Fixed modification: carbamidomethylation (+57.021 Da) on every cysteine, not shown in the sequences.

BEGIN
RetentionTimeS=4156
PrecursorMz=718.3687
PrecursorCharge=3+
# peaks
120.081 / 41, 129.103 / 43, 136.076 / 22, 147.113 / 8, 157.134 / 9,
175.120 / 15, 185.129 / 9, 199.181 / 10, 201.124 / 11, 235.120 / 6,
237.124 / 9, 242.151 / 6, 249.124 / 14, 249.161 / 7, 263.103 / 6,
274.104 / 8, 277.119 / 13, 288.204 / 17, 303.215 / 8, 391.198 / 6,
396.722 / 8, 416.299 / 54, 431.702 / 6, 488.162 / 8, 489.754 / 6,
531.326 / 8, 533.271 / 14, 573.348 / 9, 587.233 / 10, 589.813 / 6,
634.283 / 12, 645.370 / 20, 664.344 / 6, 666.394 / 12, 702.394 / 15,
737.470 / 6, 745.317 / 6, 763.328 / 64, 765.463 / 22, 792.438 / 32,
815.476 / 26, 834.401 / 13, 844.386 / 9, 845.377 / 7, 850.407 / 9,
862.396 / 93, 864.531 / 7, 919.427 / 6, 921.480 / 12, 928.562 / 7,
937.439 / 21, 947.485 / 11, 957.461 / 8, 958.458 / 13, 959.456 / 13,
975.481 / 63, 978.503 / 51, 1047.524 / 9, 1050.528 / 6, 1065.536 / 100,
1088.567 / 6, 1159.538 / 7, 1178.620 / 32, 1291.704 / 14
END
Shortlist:
1) KFDGGEEVLISGEFNDLRK - very strong, 99%
Modifications: none; Monoisotopic mass: 2152.0800 Da; Precursor error: +2.0 ppm; Bonds covered: 14 of 18; Source protein: 2,4-dienoyl-CoA reductase [(3E)-enoyl-CoA-producing], mitochondrial (DECR1, Q16698); Organism: Homo sapiens; Neutral mass: 2152.084 Da
Fragment assignments:
immonium F: 120.081
y1-18: 129.103
y1: 147.113
int. IS: 201.124
int. EF-28: 249.124
int. FD: 263.103
int. SGE: 274.104
int. EF: 277.119
y2: 303.215
b3: 391.198
y6(2+): 396.722
y3: 416.299
b8(2+): 431.702
y8(2+): 489.754
y4: 531.326
y9(2+): 533.271
y10(2+): 589.813
b6: 634.283
y5: 645.370
b7-18: 745.317
b7: 763.328
y6: 792.438
a8: 834.401
b8-18: 844.386
b8-17: 845.377
b8: 862.396
y7: 921.480
a9: 947.485
b9-18: 957.461
b9-17: 958.458
b9-17 iso1: 959.456
b9: 975.481
y8: 978.503
y9-18: 1047.524
y9: 1065.536
b10: 1088.567
y10: 1178.620
y11: 1291.704

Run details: Biological source: Homo sapiens. Recorded for this sample: clinical group: histologically normal; time: fetal; material: liver; extract: basic reversed-phase peptide fractionation; method: basic reversed-phase fractionation, LTQ Orbitrap Elite; fraction: 19. Dissociation method: HCD.